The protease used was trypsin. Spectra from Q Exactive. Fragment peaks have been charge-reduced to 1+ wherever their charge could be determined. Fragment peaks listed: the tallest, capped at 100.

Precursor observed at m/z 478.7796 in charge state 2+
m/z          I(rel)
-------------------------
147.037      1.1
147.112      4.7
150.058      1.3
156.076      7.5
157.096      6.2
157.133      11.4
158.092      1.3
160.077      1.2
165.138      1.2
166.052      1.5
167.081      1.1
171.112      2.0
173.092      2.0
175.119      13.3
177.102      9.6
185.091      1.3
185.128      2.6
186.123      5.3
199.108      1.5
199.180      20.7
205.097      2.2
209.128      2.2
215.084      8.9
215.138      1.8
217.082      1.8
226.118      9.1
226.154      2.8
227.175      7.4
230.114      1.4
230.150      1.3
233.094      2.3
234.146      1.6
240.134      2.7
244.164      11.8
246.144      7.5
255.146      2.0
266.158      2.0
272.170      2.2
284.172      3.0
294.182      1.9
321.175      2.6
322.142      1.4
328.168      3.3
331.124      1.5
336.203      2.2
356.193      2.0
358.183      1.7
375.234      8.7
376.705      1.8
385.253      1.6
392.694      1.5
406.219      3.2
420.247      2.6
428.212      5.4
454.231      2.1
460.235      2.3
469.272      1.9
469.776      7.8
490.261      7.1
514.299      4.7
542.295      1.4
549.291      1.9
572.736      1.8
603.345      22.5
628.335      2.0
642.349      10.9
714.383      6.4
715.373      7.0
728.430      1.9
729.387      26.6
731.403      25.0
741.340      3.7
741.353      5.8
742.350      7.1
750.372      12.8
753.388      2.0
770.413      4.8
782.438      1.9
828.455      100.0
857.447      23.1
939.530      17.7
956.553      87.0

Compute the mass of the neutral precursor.
The m/z less the proton mass (1.00728), all multiplied by 2, is 955.545 Da.

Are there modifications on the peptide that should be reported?
Nope.

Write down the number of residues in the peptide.
Residue count: 8.

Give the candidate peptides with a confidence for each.
#1 KPQLDVTR	0.99

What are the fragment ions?
y7 828.455
prec 956.553
y6 731.403
y5 603.345
y1 175.119
y3 375.234
prec-H2O²⁺ 469.776
y4 490.261
y6-NH3 714.383
y7-NH3²⁺ 406.219
b2 226.154
b2-NH3 209.128
b3-H2O 336.203
int PQLD 454.231
b7 782.438
y1-NH3 158.092